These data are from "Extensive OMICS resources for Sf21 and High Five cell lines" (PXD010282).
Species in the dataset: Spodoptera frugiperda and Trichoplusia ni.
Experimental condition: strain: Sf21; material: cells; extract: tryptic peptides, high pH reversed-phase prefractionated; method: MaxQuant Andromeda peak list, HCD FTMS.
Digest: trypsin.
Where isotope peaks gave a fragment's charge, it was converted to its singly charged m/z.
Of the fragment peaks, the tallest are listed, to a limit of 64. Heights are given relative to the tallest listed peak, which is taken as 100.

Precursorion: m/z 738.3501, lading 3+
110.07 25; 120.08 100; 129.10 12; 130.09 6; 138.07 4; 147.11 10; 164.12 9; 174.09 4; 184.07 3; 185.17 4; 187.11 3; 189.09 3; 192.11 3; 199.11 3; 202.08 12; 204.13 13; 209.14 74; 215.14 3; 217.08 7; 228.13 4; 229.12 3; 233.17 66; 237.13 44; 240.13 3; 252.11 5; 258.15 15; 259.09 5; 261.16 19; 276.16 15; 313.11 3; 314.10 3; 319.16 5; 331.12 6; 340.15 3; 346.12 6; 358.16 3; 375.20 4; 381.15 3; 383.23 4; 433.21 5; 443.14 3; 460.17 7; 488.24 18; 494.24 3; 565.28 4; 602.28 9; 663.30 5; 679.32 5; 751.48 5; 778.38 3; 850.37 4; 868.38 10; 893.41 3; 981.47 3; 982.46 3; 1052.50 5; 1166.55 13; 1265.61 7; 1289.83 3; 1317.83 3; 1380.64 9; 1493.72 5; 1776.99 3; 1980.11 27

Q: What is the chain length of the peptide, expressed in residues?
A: It contains 19 residues.

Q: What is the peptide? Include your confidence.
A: FLNSEELDVNAIEHNPDEK 0.99

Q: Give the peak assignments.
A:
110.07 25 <imm. H>; 120.08 100 <imm. F>; 129.10 12 <y1-H2O+>; 130.09 6 <y1-NH3+>; 138.07 4 <?>; 147.11 10 <y1+>; 164.12 9 <?>; 174.09 4 <int NS-CO>; 184.07 3 <int NS-H2O>; 185.17 4 <?>; 187.11 3 <?>; 189.09 3 <int SE-CO>; 192.11 3 <?>; 199.11 3 <?>; 202.08 12 <int NS>; 204.13 13 <?>; 209.14 74 <?>; 215.14 3 <?>; 217.08 7 <int SE>; 228.13 4 <int LN>; 229.12 3 <int LD>; 233.17 66 <a2+>; 237.13 44 <?>; 240.13 3 <?>; 252.11 5 <int HN>; 258.15 15 <y2-H2O+>; 259.09 5 <int EE>; 261.16 19 <b2+>; 276.16 15 <y2+>; 313.11 3 <int NSE-H2O>; 314.10 3 <?>; 319.16 5 <?>; 331.12 6 <int NSE>; 340.15 3 <int ELD-H2O>; 346.12 6 <int SEE>; 358.16 3 <int ELD>; 375.20 4 <b3+>; 381.15 3 <int EHN>; 383.23 4 <?>; 433.21 5 <?>; 443.14 3 <?>; 460.17 7 <int NSEE>; 488.24 18 <y4+>; 494.24 3 <int IEHN>; 565.28 4 <?>; 602.28 9 <y5+>; 663.30 5 <?>; 679.32 5 <?>; 751.48 5 <?>; 778.38 3 <?>; 850.37 4 <y7-H2O+>; 868.38 10 <y7+>; 893.41 3 <?>; 981.47 3 <y8+>; 982.46 3 <?>; 1052.50 5 <y9+>; 1166.55 13 <y10+>; 1265.61 7 <y11+>; 1289.83 3 <?>; 1317.83 3 <?>; 1380.64 9 <y12+>; 1493.72 5 <y13+>; 1776.99 3 <?>; 1980.11 27 <?>